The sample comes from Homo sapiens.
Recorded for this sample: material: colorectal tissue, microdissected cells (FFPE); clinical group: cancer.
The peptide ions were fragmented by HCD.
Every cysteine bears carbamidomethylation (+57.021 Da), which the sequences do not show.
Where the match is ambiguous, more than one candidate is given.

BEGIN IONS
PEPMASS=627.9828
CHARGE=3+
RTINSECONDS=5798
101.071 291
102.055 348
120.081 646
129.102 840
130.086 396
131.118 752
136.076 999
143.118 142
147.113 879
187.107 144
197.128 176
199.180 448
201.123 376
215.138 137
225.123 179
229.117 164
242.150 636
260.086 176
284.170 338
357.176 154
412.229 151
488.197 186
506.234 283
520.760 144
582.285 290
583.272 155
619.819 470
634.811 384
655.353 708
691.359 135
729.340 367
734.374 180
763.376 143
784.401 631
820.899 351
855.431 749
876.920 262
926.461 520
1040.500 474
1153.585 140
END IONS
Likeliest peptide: IQDGSLDLNAAESGVQHK, secure
Modifications: none; Monoisotopic mass: 1880.9228 Da; Backbone bonds with an ion: 13 of 17; Species: Homo sapiens; Precursor neutral mass: 1880.927 Da
Ions assigned: y1+ (147.113) | y2+ (284.170) | y3+ (412.229) | y6+ (655.353) | y7+ (784.401) | y8+ (855.431) | y9+ (926.461) | y10+ (1040.500) | y10++ (520.760) | y11+ (1153.585) | y12++ (634.811) | y13++ (691.359) | y15++ (763.376) | y16++ (820.899) | b2+ (242.150) | b3+ (357.176) | b7+ (729.340) | y1-H2O+ (129.102) | y1-NH3+ (130.086) | b2-NH3+ (225.123) | internal-SL (201.123) | internal-LD (229.117) | internal-DGS (260.086) | immonium Q (101.071) | immonium E (102.055)